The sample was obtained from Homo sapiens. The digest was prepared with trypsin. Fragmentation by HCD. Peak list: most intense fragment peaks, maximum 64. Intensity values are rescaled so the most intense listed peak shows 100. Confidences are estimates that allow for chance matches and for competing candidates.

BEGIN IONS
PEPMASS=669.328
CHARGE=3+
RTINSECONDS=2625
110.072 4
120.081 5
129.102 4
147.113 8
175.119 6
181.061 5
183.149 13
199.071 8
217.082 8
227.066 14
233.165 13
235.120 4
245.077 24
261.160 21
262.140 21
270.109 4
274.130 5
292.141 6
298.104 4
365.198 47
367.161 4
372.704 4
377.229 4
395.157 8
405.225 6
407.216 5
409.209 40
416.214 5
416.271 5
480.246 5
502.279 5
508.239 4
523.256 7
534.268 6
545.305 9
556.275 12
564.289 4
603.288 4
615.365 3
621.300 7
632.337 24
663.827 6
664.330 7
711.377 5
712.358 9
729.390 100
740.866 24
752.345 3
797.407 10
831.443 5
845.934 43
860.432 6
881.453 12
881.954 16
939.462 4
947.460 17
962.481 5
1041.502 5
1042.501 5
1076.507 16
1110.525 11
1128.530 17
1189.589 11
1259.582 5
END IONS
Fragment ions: H immonium 110.072, y1 175.119, a2 217.082, b2-H2O 227.066, int PH 235.120, b2 245.077, int GPH 292.141, b3-H2O 298.104, y6^2+ 365.198, b4-H2O 395.157, int IGPH 405.225, int PIGPH 502.279, b5-H2O 508.239, y4 545.305, y15^3+ 564.289, int PIGPHL 615.365, y5 632.337, y11^2+ 663.827, y11^2+ 13C 664.330, y6-H2O 711.377, y12^2+ 712.358, y6 729.390, y13^2+ 740.866, y14^2+ 797.407, y15^2+ 845.934, y7 860.432, y16^2+ 881.453, y16^2+ 13C 881.954, y8 947.460, b10-H2O 1041.502, b10-H2O 13C 1042.501, y9 1076.507, b11-H2O 1128.530, y10 1189.589, b12-H2O 1259.582
Best candidate: EDAPIGPHLQ(deam)SMPSEQIR
Assignment confidence: 99%
Modified residues: deamidation on Q10
Elemental formula: C85H136N24O30S
Backbone bonds with an ion: 14 of 17
Protein: Eukaryotic translation initiation factor 3 subunit A (EIF3A, Q14152)
Organism: Homo sapiens